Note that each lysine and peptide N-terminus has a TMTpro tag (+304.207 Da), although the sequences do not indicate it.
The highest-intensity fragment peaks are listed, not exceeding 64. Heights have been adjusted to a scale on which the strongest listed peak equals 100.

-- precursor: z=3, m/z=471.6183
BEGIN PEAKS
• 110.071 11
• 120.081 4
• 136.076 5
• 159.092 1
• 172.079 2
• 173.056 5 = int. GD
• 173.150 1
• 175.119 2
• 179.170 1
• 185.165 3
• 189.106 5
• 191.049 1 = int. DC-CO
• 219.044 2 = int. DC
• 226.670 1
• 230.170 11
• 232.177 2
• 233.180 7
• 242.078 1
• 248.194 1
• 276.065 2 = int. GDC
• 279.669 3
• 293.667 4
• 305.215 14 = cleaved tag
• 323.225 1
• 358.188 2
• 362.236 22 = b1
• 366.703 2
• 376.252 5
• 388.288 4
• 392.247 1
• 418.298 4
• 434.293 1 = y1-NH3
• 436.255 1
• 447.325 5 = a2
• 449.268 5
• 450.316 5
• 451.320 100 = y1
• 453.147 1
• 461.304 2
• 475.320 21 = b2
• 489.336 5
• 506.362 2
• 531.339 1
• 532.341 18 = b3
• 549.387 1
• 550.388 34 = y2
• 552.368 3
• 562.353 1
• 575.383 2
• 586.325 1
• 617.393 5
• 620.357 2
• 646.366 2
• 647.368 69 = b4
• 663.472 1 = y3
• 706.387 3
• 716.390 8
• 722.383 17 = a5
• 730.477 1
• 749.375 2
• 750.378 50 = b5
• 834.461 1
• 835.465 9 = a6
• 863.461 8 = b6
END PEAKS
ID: GLGDCLVK
How sure: near certain
Chemical formula: C50[13C]14H111N11[15N]4O17S | Calculated monoisotopic mass: 1411.8354 Da | Backbone bonds with an ion: 7 of 7 | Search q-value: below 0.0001 | Stretches of unproven order: none

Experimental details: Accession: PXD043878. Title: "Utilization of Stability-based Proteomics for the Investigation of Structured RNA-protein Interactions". The material is from Homo sapiens. The sample: strain: LNCaP; material: nuclear lysate. Cleaved with trypsin. Setup: Orbitrap Exploris 480, HCD.